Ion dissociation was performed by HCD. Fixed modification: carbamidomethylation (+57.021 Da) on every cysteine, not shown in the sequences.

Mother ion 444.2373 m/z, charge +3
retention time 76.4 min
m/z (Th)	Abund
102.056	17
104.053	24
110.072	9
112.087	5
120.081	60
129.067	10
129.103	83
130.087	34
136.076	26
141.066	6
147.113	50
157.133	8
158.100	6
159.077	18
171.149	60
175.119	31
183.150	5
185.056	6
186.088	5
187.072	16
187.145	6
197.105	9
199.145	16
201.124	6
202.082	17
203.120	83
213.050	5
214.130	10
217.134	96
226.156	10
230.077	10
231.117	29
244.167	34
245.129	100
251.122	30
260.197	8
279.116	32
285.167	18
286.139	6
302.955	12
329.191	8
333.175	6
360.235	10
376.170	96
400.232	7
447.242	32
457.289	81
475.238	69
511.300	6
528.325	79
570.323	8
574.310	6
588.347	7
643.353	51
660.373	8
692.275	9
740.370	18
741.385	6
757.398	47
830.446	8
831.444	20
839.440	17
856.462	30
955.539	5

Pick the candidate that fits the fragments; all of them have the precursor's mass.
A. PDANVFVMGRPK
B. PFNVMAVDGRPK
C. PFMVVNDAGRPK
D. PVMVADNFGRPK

Which one? C, PFMVVNDAGRPK.

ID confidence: 99%
Explained peaks: 245.13 = b2 | 376.17 = b3 | 217.13 = a2 | 203.12 = MV-CO internal | 129.10 = y1-H2O | 457.29 = y4 | 528.33 = y5 | 475.24 = b4 | 120.08 = immonium F | 171.15 = VV-CO internal | 643.35 = y6 | 147.11 = y1 | 757.40 = y7 | 244.17 = y2 | 130.09 = y1-NH3 | 279.12 = FM internal | 447.24 = a4 | 856.46 = y8 | 251.12 = FM-CO internal | 231.12 = MV internal | 104.05 = immonium M | 740.37 = y7-NH3 | 159.08 = DA-CO internal | 285.17 = AGR internal | 202.08 = ND-CO internal | 839.44 = y8-NH3 | 199.15 = VV internal | 187.07 = DA internal | 129.07 = AG internal | 230.08 = ND internal | 214.13 = GR internal | 226.16 = y2-H2O | 511.30 = y5-NH3 | 574.31 = b5 | 112.09 = immonium R-NH3 | 955.54 = y9